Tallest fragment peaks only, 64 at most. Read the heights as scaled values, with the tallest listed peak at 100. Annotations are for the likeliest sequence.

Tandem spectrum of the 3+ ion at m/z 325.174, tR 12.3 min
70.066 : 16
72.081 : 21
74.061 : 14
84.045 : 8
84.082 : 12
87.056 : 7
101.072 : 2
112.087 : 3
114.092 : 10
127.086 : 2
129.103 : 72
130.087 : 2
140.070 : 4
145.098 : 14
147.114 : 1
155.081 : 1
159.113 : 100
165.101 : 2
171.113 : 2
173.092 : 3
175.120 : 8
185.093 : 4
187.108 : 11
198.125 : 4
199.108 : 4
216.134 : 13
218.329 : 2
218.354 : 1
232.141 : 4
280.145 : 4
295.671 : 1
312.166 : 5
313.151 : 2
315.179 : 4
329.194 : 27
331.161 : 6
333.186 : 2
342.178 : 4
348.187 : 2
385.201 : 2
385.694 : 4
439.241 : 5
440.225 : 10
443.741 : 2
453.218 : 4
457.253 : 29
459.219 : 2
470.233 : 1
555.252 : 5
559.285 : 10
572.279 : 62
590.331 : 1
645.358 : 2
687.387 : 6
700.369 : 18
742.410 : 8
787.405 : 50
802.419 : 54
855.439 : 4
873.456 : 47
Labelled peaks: a2 (159.113); y5 (572.279); y7 (787.405); y4 (457.253); y3 (329.194); immonium V (72.081); y6 (700.369); immonium P (70.066); internal-SK (216.134); immonium K-17 (84.082); b2 (187.108); y4-17 (440.225); y1 (175.120); immonium Q-17 (84.045); internal-SKD (331.161); y4-18 (439.241); y3-17 (312.166); y5-17 (555.252); y7-17(2+) (385.694); internal-SK-18 (198.125); y6-17(2+) (342.178); y2 (232.141); immonium R-17 (112.087); immonium Q (101.072); y3(2+) (165.101); internal-PG-28 (127.086); internal-SKD-18 (313.151); internal-SKDQ (459.219); y8(2+) (443.741); internal-PG (155.081)
What it could be:
#1 SVSKDQPGR	secure
PTMs: none | Formula: C39H68N14O15 | Calculated monoisotopic mass: 972.4989 Da | Intensity explained: 60% | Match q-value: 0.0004 | Organism: Homo sapiens | Neutral mass: 972.500 Da | Stretches of unproven order: none

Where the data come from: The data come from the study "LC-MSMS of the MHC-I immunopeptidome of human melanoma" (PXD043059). The sample was sourced from Homo sapiens. Experimental condition: extract: MHC class I immunoprecipitated peptides. The peptides under study were measured in the absence of a protease digestion step. The instrument in this experiment was orbitrap.